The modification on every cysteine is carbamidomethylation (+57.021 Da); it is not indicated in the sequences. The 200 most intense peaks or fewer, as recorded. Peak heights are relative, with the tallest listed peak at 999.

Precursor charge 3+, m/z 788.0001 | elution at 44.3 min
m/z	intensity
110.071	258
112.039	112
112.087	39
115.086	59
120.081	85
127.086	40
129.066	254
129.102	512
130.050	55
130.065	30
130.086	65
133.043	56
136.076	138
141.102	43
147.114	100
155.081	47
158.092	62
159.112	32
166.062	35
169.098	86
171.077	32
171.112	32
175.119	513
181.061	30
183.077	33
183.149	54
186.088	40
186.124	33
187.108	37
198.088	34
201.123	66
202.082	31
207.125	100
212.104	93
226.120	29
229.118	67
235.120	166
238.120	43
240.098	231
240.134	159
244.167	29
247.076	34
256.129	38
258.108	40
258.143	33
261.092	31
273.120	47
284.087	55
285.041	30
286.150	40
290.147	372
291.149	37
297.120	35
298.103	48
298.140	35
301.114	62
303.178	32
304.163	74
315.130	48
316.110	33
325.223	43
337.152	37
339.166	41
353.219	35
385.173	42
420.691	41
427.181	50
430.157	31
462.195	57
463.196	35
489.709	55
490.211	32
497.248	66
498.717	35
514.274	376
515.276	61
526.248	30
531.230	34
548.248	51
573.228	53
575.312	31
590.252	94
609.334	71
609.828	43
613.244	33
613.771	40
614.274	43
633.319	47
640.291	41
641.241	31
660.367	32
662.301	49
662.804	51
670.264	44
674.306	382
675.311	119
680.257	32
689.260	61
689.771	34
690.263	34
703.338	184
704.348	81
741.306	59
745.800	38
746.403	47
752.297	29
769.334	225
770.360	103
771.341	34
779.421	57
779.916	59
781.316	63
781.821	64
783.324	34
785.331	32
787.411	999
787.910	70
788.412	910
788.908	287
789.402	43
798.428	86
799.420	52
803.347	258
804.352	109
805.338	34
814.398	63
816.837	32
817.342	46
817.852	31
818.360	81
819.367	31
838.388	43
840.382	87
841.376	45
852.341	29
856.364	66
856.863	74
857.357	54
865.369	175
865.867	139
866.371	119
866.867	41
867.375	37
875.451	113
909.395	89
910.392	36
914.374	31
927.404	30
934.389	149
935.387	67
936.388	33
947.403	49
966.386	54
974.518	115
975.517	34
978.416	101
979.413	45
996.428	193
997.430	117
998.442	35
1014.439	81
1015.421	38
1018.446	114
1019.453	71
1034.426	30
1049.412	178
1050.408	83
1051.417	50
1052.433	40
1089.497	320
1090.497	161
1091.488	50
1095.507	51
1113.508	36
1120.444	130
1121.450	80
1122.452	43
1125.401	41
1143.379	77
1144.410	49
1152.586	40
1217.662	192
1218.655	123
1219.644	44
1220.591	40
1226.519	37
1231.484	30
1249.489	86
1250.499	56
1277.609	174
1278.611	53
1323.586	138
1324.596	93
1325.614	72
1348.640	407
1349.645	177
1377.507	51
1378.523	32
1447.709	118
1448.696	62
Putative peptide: VPAEENEASSVEADMECPNQR
Chance of being right: 0.99
Not ruled out: -
PTMs: only the fixed ones | Chemical formula: C93H148N28O40S2 | Backbone bonds with an ion: 15 of 20 | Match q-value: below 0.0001 | Protein match: Heat shock protein 105 kDa (HSPH1, A0A5F9CER0) | Residues: 501-521 | Residues whose order the peaks leave open: V1-E5, P18-N19
Fragment ions: 175.12: y1 | 303.18: y2 | 514.27: y4 | 674.31: y5 | 803.35: y6 | 934.39: y7 | 1049.41: y8 | 1120.44: y9 | 1249.49: y10 | 526.25: b5 | 640.29: b6 | 769.33: b7 | 840.38: b8 | 927.40: b9 | 1014.44: b10 | 1113.51: b11 | 158.09: y1-NH3 | 286.15: y2-NH3 | 497.25: y4-NH3 | 785.33: y6-H2O | 1231.48: y10-H2O | 909.40: b9-H2O | 996.43: b10-H2O | 1095.51: b11-H2O | 297.12: internal NEA-H2O | 298.14: internal PAE | 315.13: internal NEA | 427.18: internal PAEE | 670.26: internal PAEENE | 112.09: imm(R-NH3) | 133.04: imm(C(cam)) | 515.28: y4+i | 675.31: y5+i | 804.35: y6+i | 910.39: b9-H2O+i | 935.39: y7+i | 936.39: y7+2i | 997.43: b10-H2O+i | 1050.41: y8+i | 1051.42: y8+2i | 1121.45: y9+i | 1122.45: y9+2i | 1250.50: y10+i
Likely co-fragmented peptide: KVAGMDVELTVEER [z=2] - 304.16: y2 | 633.32: y5 | 746.40: y6 | 875.45: y7 | 974.52: y8 | 1220.59: y10 | 1277.61: y11 | 1348.64: y12 | 1447.71: y13

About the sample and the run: Sample from Oryctolagus cuniculus. Sample details: material: brain-derived extracellular vesicles. The protease used was trypsin. MS instrument: Orbitrap Exploris 240.